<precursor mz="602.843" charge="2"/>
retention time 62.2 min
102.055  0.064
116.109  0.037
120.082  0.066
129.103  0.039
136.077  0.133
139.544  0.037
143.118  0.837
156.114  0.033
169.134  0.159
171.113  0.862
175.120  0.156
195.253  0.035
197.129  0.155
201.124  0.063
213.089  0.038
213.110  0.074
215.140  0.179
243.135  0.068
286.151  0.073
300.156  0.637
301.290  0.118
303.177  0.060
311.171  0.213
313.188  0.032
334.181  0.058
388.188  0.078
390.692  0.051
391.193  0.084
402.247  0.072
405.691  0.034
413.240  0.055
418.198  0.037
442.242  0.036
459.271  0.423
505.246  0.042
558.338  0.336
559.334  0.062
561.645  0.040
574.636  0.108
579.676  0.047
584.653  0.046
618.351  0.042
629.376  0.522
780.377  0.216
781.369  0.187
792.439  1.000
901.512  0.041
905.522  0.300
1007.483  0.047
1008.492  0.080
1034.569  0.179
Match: GIEIYAVGVQR, probability 99%
Intensity explained: 71%
Protein: Matrilin-4 (MATN4, O95460)
Location: 165-175
Observed mass: 1203.671 Da
Stretches of unproven order: G1-I2
Fragment annotation: 102.055 imm E | 136.077 imm Y | 143.118 a2 | 171.113 b2 | 175.120 y1 | 215.140 int. IE-28 | 243.135 int. IE | 286.151 y2-17 | 300.156 b3 | 303.177 y2 | 402.247 y3 | 413.240 b4 | 442.242 y4-17 | 459.271 y4 | 558.338 y5 | 629.376 y6 | 792.439 y7 | 905.522 y8 | 1034.569 y9

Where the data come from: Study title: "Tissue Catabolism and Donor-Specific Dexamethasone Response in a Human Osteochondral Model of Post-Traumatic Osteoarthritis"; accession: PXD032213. The sample was prepared from Homo sapiens. Experimental condition: material: articular cartilage; clinical group: normal (Collins grade 0-1); treatment: no treatment; time: 21 days culture; medium: low-glucose phenol red-free DMEM. Proteolysis was carried out with trypsin. Fragmentation by HCD; spectra measured on Q Exactive HF-X.